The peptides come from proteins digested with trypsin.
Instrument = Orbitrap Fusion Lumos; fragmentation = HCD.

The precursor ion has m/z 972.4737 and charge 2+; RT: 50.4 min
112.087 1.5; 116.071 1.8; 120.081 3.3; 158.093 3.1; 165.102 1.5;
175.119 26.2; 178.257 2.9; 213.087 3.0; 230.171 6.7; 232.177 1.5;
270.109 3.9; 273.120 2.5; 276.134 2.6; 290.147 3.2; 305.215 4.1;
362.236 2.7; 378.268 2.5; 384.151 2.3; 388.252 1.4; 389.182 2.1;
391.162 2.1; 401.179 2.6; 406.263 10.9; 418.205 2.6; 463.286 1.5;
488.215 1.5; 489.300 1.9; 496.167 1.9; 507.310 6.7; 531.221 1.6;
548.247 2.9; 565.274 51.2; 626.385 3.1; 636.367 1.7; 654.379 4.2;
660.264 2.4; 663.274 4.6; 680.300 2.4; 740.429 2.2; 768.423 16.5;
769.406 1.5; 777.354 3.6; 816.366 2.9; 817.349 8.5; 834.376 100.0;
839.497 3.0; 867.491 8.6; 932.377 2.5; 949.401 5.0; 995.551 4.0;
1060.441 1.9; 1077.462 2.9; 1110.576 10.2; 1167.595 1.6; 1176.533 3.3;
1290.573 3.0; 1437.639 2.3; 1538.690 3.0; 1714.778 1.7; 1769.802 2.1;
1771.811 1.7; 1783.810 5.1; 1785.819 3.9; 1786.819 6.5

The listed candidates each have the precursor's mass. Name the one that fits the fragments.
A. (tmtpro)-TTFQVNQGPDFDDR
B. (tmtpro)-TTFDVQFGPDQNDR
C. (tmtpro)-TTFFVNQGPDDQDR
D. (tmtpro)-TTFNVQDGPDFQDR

D fits best.

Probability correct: 99%
Peaks accounted for:
112.09 imm(R-NH3)
120.08 imm(F)
158.09 y1-NH3
175.12 y1
213.09 internal-PD
270.11 internal-DGP
273.12 y2-NH3
276.13 internal-FQ
290.15 y2
305.22 tag ion
378.27 a1
391.16 internal-DFQ
401.18 y3-NH3
406.26 b1
418.21 y3
488.22 internal-PDFQ
489.30 b2-H2O
507.31 b2
548.25 y4-NH3
565.27 y4
626.39 a3
636.37 b3-H2O
654.38 b3
663.27 y5-NH3
680.30 y5
740.43 a4
768.42 b4
777.35 y6
816.37 y7-H2O
817.35 y7-NH3
834.38 y7
839.50 a5
867.49 b5
932.38 y8-NH3
949.40 y8
995.55 b6
1060.44 y9-NH3
1077.46 y9
1110.58 b7
1167.60 b8
1176.53 y10
1290.57 y11
1437.64 y12
1538.69 y13